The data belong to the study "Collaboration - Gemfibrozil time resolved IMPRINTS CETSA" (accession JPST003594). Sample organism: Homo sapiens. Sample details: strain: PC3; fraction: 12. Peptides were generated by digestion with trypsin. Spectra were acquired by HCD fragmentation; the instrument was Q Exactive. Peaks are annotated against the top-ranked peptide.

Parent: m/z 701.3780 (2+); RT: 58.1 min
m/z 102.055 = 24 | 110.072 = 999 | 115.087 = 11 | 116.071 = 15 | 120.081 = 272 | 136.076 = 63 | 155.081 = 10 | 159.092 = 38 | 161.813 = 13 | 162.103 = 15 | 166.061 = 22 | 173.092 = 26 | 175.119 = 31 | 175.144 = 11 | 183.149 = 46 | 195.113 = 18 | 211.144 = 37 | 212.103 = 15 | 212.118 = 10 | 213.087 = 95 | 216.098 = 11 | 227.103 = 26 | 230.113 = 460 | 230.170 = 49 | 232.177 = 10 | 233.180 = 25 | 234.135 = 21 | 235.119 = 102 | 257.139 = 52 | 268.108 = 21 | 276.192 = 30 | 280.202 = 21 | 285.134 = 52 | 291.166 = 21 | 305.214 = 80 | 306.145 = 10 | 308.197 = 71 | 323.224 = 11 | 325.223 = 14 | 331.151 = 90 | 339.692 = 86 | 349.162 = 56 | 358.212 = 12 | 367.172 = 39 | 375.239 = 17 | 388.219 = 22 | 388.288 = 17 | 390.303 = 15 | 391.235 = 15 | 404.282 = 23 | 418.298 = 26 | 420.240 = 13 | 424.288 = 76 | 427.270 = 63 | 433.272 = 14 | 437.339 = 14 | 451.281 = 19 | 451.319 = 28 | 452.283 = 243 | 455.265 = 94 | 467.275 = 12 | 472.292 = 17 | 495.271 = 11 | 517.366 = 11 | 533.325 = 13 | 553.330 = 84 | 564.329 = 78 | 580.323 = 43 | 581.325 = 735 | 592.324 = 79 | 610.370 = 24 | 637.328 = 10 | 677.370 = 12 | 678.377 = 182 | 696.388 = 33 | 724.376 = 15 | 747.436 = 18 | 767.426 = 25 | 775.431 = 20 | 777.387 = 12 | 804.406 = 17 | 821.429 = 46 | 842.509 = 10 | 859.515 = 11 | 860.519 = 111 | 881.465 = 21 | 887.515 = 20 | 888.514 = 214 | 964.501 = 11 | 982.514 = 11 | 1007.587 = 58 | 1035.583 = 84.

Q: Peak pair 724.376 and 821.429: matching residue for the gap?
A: The interval measures 97.053 and matches proline (P), residue mass 97.053.

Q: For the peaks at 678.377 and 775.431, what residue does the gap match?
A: Between the peaks lies a gap of 97.054, matching proline (P), for which the residue mass is 97.053.

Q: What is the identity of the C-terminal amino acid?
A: Asparagine, symbol N.

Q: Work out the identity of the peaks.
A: 230.113 y(2)+ +PN; 367.172 y(3)+ +H; 724.376 y(6)+ +PLF; 821.429 y(7)+ +P; 452.283 b(1)+ +(tmtpro)-F; 581.325 b(2)+ +E; 678.377 b(3)+ +P; 775.431 b(4)+ +P; 888.514 b(5)+ +L; 1035.583 b(6)+ +F; 212.103 y(2)-H2O+; 213.087 y(2)-NH3+; 349.162 y(3)-H2O+; 804.406 y(7)-NH3+; 424.288 a(1)+; 553.330 a(2)+; 747.436 a(4)+; 860.519 a(5)+; 1007.587 a(6)+; 183.149 PL-CO internal; 195.113 PP internal; 211.144 PL internal; 227.103 EP internal; 235.119 HP internal; 257.139 FH-CO internal; 285.134 FH internal; 308.197 PPL internal; 358.212 PLF internal; 455.265 PPLF internal; 495.271 PLFH internal; 592.324 PPLFH internal; 102.055 imm. E; 110.072 imm. H; 120.081 imm. F; 305.214 cleaved tag

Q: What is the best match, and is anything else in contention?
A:
* (tmtpro)-FEPPLFHPN | 0.99